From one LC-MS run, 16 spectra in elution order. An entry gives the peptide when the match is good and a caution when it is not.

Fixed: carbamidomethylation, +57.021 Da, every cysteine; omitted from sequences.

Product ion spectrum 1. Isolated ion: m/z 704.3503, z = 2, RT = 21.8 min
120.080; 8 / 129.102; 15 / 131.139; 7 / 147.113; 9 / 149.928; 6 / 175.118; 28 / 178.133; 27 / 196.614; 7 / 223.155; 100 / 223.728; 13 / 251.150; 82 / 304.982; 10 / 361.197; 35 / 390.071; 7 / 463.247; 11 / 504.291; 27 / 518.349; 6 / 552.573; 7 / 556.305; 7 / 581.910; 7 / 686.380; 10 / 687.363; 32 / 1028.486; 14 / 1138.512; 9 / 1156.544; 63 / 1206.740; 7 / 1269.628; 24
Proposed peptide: HLQENTQLHMR at M+1
ID confidence: 0.99
PTMs: none
Formula: C58H95N21O18S
From protein: TNF receptor-associated factor 6 (Traf6, P70196)
Stretches of unproven order: E4-Q7, L8-M10
Interpreted peaks: {"y1": 175.118, "a2": 223.155, "b2": 251.150, "b3-18": 361.197, "y4": 556.305, "y8": 1028.486, "y9": 1156.544, "y10": 1269.628}

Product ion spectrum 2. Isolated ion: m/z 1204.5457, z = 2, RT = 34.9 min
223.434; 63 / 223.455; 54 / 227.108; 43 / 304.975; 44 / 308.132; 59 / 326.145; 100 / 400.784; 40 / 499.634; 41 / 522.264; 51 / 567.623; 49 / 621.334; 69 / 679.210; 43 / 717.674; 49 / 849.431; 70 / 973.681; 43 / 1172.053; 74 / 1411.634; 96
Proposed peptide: TSHPVVIDM(ox)PEHNPGQMGGTMR at M+1
ID confidence: 0.45
Other possibilities: TSHPVVIDMPEHNPGQM(ox)GGTMR at M+1, 0.05; anything else, 0.50
These differ only in where the modification sits.
Interpreted peaks for the first candidate: {"b3-18": 308.132, "b3": 326.145, "b5": 522.264, "b6": 621.334, "precursor-64(2+)": 1172.053, "y13": 1411.634}

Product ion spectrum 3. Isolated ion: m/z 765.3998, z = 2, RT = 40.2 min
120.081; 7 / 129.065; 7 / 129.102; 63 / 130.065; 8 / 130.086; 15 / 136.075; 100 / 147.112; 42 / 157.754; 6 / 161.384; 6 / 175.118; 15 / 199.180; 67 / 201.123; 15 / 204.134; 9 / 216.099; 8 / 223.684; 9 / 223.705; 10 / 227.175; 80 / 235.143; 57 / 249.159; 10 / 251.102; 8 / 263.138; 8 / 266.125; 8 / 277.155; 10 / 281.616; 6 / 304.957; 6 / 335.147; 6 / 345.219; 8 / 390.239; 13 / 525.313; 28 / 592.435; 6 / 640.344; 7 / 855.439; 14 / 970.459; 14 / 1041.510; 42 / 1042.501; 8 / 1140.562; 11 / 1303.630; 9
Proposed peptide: LLYVADTNN(deam)HQIK
ID confidence: 0.90
Other possibilities: LLYVADTN(deam)NHQIK, 0.05
These differ only in where the modification sits.
PTMs: deamidation on N9
Formula: C68H108N18O22
From protein: NHL repeat-containing protein 2 (Nhlrc2, Q8BZW8)
Stretches of unproven order: T7-N8, H10-I12
Interpreted peaks for the first candidate: {"y1-18": 129.102, "y1-17": 130.086, "imm. Y": 136.075, "y1": 147.112, "a2": 199.180, "internal TN": 216.099, "b2": 227.175, "internal YV-28": 235.143, "internal LY-28": 249.159, "internal YV": 263.138, "internal HQ": 266.125, "internal LY": 277.155, "b3": 390.239, "y4": 525.313, "y5": 640.344, "y7": 855.439, "y8": 970.459, "y9": 1041.510, "y10": 1140.562, "y11": 1303.630}

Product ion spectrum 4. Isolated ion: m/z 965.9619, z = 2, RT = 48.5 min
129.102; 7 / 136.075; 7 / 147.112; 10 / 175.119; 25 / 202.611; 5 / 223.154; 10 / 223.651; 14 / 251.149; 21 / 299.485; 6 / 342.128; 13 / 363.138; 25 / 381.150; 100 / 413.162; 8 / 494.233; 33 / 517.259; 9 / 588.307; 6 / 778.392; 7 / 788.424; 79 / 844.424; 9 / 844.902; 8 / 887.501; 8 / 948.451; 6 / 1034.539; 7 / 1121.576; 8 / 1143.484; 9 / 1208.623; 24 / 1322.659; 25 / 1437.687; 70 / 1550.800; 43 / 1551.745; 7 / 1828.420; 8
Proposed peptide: DQHLN(deam)NSSFVPSTSLQR
ID confidence: 0.90
Other possibilities: DQHLNN(deam)SSFVPSTSLQR, 0.05
These differ only in where the modification sits.
PTMs: deamidation on N5
Formula: C81H127N25O30
From protein: Pericentriolar material 1 protein (Pcm1, Q9R0L6)
Stretches of unproven order: D1-Q2, S8-F9, P11-Q16
Interpreted peaks for the first candidate: {"y1": 175.119, "internal HL-28": 223.154, "internal HL": 251.149, "b3-18": 363.138, "b3": 381.150, "b4": 494.233, "y7": 788.424, "y15(2+)": 844.424, "y8": 887.501, "y10": 1121.576, "b10": 1143.484, "y11": 1208.623, "y12": 1322.659, "y13": 1437.687, "y14": 1550.800}

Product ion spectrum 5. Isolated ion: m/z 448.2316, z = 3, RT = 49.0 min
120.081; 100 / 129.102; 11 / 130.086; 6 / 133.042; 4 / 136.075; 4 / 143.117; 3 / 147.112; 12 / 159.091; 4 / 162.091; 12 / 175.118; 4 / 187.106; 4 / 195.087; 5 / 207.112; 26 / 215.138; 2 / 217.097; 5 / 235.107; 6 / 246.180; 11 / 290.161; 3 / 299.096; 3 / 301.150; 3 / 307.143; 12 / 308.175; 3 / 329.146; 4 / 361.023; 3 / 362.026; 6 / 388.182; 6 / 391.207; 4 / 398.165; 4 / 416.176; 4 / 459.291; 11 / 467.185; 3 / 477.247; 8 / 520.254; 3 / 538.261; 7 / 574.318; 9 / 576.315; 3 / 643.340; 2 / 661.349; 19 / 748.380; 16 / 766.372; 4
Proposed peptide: HGLTELDVGICK at M+1
ID confidence: 0.99
PTMs: only the fixed ones
Formula: C57H96N16O19S
From protein: Pseudouridylate synthase 7 homolog (Pus7, Q91VU7)
Stretches of unproven order: H1-G2, L3-E5, L6-D7, G9-I10
Interpreted peaks: {"y1-18": 129.102, "y1-17": 130.086, "imm. C(cam)": 133.042, "y1": 147.112, "b2": 195.087, "b3-18": 290.161, "y2": 307.143, "b4-18": 391.207, "y4": 477.247, "b5-18": 520.254, "b5": 538.261, "y5": 576.315, "b7": 766.372}

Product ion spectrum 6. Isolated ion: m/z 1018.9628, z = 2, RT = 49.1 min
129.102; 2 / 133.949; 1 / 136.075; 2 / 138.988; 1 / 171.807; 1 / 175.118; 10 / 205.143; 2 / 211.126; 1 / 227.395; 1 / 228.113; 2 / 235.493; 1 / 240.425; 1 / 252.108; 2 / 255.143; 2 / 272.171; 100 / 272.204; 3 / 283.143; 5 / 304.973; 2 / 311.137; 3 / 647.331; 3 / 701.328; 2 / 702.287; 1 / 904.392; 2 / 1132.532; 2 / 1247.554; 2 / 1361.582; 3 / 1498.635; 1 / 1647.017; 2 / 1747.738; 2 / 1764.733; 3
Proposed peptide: YFLNHNDQTTTWQDPR at M+1
ID confidence: 0.90
PTMs: none
Formula: C90H126N26O29
From protein: Transcriptional coactivator YAP1 (Yap1, P46938)
Stretches of unproven order: Y1-F2, L3-N4, Q8-T11, W12-D14
Interpreted peaks: {"imm. Y": 136.075, "y1": 175.118, "internal NH": 252.108, "y2-17": 255.143, "y2": 272.171, "a2": 283.143, "b2": 311.137, "y5": 701.328, "b7": 904.392, "y9": 1132.532, "y10": 1247.554, "y11": 1361.582, "y12": 1498.635, "b14-17": 1747.738, "b14": 1764.733}

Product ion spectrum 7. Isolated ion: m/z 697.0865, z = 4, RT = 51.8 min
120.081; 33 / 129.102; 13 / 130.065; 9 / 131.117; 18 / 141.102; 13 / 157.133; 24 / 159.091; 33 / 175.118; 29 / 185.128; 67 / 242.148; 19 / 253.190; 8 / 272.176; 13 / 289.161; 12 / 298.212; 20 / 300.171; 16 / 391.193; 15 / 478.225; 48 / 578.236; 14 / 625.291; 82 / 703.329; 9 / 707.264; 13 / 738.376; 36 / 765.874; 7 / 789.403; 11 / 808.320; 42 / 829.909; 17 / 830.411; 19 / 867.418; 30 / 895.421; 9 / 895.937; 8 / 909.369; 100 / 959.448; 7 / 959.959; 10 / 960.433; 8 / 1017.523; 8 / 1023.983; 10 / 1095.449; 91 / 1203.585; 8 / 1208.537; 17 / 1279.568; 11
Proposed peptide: LQQNVDKLEHHSTQMQELFSSER at M+1
ID confidence: 0.90
PTMs: none
Formula: C117H186N36O41S
From protein: Kinesin-like protein KIF15 (Kif15, Q6P9L6)
Stretches of unproven order: L1-Q2, Q3-T13, S21-E22
Interpreted peaks: {"imm. F": 120.081, "y1": 175.118, "b2": 242.148, "y3": 391.193, "y4": 478.225, "y5": 625.291, "y6": 738.376, "b13(2+)": 765.874, "b14(2+)": 829.909, "b14(2+) M+1": 830.411, "y7": 867.418, "b15(2+)": 895.421, "b16(2+)": 959.448, "b17(2+)": 1023.983}

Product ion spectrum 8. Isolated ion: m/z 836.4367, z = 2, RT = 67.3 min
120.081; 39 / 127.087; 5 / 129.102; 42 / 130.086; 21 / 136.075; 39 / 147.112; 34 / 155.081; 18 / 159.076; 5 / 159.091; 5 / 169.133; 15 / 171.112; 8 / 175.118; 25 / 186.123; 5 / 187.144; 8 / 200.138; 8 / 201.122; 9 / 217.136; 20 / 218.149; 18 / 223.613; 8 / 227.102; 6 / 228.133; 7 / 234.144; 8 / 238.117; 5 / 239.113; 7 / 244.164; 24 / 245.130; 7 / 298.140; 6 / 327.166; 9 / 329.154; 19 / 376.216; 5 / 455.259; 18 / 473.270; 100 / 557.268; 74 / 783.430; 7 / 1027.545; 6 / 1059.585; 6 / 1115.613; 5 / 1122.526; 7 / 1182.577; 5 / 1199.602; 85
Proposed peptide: RGDIN(deam)LLMLGDPGTAK
ID confidence: 0.98
PTMs: deamidation on N5
Formula: C71H122N20O24S
From protein: DNA replication licensing factor MCM5 (Mcm5, P49718)
Stretches of unproven order: R1-D3, I4-N5, M8-L9, G10-D11, G13-T14
Interpreted peaks: {"internal PG-28": 127.087, "y1-18": 129.102, "y1-17": 130.086, "y1": 147.112, "internal PG": 155.081, "internal GT": 159.076, "internal LG": 171.112, "y2-18": 200.138, "y2-17": 201.122, "internal LM-28": 217.136, "y2": 218.149, "internal LM": 245.130, "internal PGTA": 327.166, "b3": 329.154, "y4": 376.216, "y5-18": 455.259, "y5": 473.270, "b5": 557.268, "b7": 783.430, "b9": 1027.545, "y11": 1115.613, "b11-17": 1182.577, "b11": 1199.602}

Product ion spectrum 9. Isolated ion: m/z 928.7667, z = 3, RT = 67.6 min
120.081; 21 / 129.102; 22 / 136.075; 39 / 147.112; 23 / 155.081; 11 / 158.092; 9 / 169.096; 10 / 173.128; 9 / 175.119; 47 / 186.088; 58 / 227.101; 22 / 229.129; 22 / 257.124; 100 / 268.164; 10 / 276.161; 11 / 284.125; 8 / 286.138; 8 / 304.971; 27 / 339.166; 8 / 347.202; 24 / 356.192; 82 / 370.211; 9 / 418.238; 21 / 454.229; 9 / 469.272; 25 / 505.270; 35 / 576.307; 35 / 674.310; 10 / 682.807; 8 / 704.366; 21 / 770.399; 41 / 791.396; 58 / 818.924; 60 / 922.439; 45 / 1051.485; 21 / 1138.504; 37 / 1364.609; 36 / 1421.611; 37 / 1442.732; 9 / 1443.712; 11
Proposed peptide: NAAVLPAVGEGYGYGPESEMSQASAATR at M+1
ID confidence: 0.99
PTMs: none
Formula: C118H183N33O43S
From protein: RNA-binding protein 4B (Rbm4b, Q8VE92)
Stretches of unproven order: N1-A2, P6-Y14, P16-E17
Interpreted peaks: {"imm. Y": 136.075, "internal GP": 155.081, "a2": 158.092, "internal PA": 169.096, "y1": 175.119, "b2": 186.088, "internal PE": 227.101, "a3": 229.129, "b3": 257.124, "internal PAV": 268.164, "y2": 276.161, "internal GPE": 284.125, "internal VGE": 286.138, "b4-17": 339.166, "y3": 347.202, "b4": 356.192, "y4": 418.238, "internal PAVGE": 454.229, "b5": 469.272, "y5": 505.270, "y6": 576.307, "y13(2+)": 682.807, "y7": 704.366, "y8": 791.396, "y9": 922.439, "y10": 1051.485, "y11": 1138.504, "y13": 1364.609, "y14": 1421.611}

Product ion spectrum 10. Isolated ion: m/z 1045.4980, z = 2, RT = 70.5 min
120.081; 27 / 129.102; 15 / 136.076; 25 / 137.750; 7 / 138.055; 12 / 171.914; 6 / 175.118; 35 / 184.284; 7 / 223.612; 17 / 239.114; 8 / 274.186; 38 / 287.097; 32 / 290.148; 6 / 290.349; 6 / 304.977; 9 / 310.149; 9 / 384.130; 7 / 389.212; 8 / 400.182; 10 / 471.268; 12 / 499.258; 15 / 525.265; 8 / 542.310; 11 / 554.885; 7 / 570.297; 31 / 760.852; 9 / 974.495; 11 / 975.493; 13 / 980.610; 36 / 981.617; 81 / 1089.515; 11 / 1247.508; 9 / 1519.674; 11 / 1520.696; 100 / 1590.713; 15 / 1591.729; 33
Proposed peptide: DGNLVAAACQN(deam)GSIQIWDR at M+1
ID confidence: 0.50
Other possibilities: DGNLVAAACQNGSIQIWDR at M+2, 0.20; DGNLVAAACQNGSIQ(deam)IWDR at M+1, 0.15; anything else, 0.15
The extra dalton could be deamidation or an isotope peak.
From protein: WD repeat-containing protein 70 (Wdr70, Q3TWF6)
Interpreted peaks for the first candidate: {"y1": 175.118, "b3": 287.097, "y2": 290.148, "b4": 400.182, "b5": 499.258, "b6": 570.297, "y8": 974.495, "y8 M+1": 975.493, "y9": 1089.515, "y13": 1519.674, "y14": 1590.713, "y14 M+1": 1591.729}

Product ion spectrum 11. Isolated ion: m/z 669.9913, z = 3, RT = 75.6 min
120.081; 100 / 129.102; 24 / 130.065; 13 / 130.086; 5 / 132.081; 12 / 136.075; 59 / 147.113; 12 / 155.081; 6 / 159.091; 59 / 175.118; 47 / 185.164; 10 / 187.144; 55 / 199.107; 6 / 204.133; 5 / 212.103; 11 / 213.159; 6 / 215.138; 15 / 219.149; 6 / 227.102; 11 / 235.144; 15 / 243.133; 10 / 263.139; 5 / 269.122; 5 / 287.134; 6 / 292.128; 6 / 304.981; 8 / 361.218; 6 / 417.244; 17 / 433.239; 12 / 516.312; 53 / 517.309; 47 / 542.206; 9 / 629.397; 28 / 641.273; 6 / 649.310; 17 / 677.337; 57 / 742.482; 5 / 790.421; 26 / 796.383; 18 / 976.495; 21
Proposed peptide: VYQPEGEEVWLCGVVSR at M+1
ID confidence: 0.90
PTMs: only the fixed ones
Formula: C89H135N23O28S
From protein: Lysine-specific demethylase 3B (Kdm3b, Q6ZPY7)
Stretches of unproven order: V1-Y2, Q3-V9, G13-V14, V15-S16
Interpreted peaks: {"imm. Y": 136.075, "imm. W": 159.091, "y1": 175.118, "internal PE-28": 199.107, "internal PE": 227.102, "a2": 235.144, "b2": 263.139, "internal YQ": 292.128, "y3": 361.218, "y5": 517.309, "internal PEGEE": 542.206, "internal PEGEEV": 641.273, "y6": 677.337, "y7": 790.421, "y8": 976.495}

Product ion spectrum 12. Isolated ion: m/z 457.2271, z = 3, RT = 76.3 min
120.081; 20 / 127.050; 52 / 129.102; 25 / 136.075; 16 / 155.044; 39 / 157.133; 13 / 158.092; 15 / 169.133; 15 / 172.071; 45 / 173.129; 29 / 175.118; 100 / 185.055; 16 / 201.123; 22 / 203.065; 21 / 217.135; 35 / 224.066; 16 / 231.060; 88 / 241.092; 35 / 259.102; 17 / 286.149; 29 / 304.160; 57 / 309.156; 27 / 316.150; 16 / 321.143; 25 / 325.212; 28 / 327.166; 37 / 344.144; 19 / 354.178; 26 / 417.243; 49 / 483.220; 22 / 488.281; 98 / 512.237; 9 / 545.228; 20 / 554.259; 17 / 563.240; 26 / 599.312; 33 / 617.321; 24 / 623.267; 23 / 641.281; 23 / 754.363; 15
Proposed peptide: GNSIIMLEALER and an aluminium ion in place of three protons (+23.958 Da), position not fixed by the fragments
ID confidence: 0.90
From protein: Small nuclear ribonucleoprotein G (Snrpg, P62309)
Interpreted peaks: {"b2-17": 155.044, "y1-17": 158.092, "b2": 172.071, "internal SI-28": 173.129, "y1": 175.118, "internal SI": 201.123, "b3-18": 241.092, "b3": 259.102, "y2-18": 286.149, "y2": 304.160, "y5(2+)": 321.143, "b4-18": 354.178, "y3": 417.243, "y4": 488.281, "y5-18": 623.267, "y5": 641.281, "y6": 754.363}

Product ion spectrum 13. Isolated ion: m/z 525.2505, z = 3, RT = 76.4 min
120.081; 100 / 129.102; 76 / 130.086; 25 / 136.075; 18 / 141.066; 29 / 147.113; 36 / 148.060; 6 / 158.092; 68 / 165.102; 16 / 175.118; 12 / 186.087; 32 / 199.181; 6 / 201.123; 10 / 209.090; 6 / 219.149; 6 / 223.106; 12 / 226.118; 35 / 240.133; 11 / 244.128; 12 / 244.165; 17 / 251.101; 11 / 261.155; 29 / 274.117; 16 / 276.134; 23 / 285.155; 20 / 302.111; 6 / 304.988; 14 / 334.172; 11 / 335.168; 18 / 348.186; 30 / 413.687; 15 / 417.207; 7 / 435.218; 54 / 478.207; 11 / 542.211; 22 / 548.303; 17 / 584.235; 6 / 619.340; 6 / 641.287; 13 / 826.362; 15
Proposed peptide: NAVFQLEEALSSNK, carrying an aluminium ion in place of three protons (+23.958 Da) at an undetermined site
ID confidence: 0.90
From protein: Ubiquitin-like modifier-activating enzyme 6 (Uba6, Q8C7R4)
Interpreted peaks: {"imm. F": 120.081, "y1-18": 129.102, "y1-17": 130.086, "y1": 147.113, "a2": 158.092, "b2": 186.087, "internal LS": 201.123, "y2-17": 244.128, "y2": 261.155, "internal FQ": 276.134, "b3": 285.155, "y3": 348.186, "y4-18": 417.207, "y4": 435.218, "y5": 548.303, "y6": 619.340, "b7": 826.362}

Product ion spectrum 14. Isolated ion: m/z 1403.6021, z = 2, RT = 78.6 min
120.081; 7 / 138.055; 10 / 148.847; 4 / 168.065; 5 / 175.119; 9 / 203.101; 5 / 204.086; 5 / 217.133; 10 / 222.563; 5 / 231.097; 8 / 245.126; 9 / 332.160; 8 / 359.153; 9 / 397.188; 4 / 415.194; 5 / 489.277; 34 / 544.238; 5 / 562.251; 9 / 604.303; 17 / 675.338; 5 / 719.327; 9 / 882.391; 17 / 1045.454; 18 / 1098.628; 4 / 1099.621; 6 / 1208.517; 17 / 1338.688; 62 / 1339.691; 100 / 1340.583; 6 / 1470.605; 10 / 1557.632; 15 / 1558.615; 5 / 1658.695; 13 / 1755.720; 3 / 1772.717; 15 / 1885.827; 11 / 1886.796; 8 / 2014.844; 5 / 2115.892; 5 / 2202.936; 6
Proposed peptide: TEQPFSTELNTSMMYYYDDGTGVR at M+1
ID confidence: 0.99
PTMs: none
Formula: C121H177N29O44S2
From protein: La ribonucleoprotein 1B (Larp1b, F6U5V1)
Stretches of unproven order: T1-E2, P4-F5, E8-L9, N10-T11, G20-V23
Interpreted peaks: {"imm. F": 120.081, "y1": 175.119, "a2": 203.101, "internal PF-28": 217.133, "b2": 231.097, "internal PF": 245.126, "internal PFS": 332.160, "b3": 359.153, "y5": 489.277, "internal PFSTE": 562.251, "y6": 604.303, "y7": 719.327, "y8": 882.391, "y9": 1045.454, "y10": 1208.517, "y12": 1470.605, "y13": 1557.632, "y15": 1772.717, "y17": 2014.844, "y18": 2115.892, "y19": 2202.936}

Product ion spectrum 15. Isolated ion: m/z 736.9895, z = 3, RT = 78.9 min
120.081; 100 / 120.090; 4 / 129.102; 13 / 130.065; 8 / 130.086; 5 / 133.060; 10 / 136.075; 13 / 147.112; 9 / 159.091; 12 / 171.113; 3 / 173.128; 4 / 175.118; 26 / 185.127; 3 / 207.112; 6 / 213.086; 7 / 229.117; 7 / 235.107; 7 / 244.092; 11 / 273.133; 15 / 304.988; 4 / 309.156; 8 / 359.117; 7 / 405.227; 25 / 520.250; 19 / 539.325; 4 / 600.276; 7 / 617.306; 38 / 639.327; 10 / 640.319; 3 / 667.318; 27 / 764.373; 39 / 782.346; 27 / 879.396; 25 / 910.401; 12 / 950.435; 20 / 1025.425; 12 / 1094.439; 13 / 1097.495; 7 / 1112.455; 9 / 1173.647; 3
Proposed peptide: RDFTFN(deam)QDSFADFPDMVR
ID confidence: 0.98
PTMs: deamidation on N6
Formula: C98H137N25O32S
From protein: Lysosomal alpha-glucosidase (Gaa, P70699)
Stretches of unproven order: R1-T4, P14-D15, M16-V17
Interpreted peaks: {"imm. F": 120.081, "y1": 175.118, "internal SF-28": 207.112, "internal PD": 213.086, "internal SF": 235.107, "internal N(deam)Q": 244.092, "y5(2+)": 309.156, "internal N(deam)QD": 359.117, "y3": 405.227, "b4": 520.250, "y5-17": 600.276, "y5": 617.306, "a5": 639.327, "b5": 667.318, "y6": 764.373, "b6": 782.346, "y7": 879.396, "b7": 910.401, "y8": 950.435, "b8": 1025.425, "b9-18": 1094.439, "y9": 1097.495, "b9": 1112.455}

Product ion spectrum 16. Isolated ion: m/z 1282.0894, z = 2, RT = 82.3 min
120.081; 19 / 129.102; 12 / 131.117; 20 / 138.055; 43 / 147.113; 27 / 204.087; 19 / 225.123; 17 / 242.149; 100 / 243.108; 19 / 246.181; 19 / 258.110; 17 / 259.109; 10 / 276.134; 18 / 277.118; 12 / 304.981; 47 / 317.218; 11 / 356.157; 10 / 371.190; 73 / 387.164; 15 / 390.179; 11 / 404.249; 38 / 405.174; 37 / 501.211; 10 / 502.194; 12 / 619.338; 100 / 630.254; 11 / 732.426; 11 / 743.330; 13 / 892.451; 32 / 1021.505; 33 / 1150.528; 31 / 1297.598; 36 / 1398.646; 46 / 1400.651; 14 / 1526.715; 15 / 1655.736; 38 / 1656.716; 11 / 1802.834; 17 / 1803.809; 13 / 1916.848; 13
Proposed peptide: LQEFQNFEQTFEECISQSAVK at M+1
ID confidence: 0.99
PTMs: only the fixed ones
Formula: C112H168N28O39S
From protein: Mitofusin-1 (Mfn1, Q811U4)
Stretches of unproven order: L1-Q2, F4-Q5, S16-Q17
Interpreted peaks: {"imm. F": 120.081, "y1-18": 129.102, "y1": 147.113, "b2-17": 225.123, "b2": 242.149, "internal QN": 243.108, "y2": 246.181, "internal QE": 258.110, "internal EF-18": 259.109, "internal FQ": 276.134, "internal EF": 277.118, "y3": 317.218, "b3": 371.190, "internal QEF-18": 387.164, "y4": 404.249, "internal QEF": 405.174, "y6": 619.338, "y7": 732.426, "b6-17": 743.330, "y8": 892.451, "y9": 1021.505, "y10": 1150.528, "y11": 1297.598, "y12": 1398.646, "y13": 1526.715, "y14": 1655.736, "y15": 1802.834, "y16": 1916.848}

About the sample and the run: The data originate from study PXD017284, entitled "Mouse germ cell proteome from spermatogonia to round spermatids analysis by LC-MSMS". Origin (species): Mus musculus. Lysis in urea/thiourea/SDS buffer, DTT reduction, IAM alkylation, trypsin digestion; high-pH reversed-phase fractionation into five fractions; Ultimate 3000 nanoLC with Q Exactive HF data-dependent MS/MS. Recorded for this sample: material: male germ cells; fraction: fraction 2. Protease: trypsin. Which instrument and fragmentation? Q Exactive HF and HCD.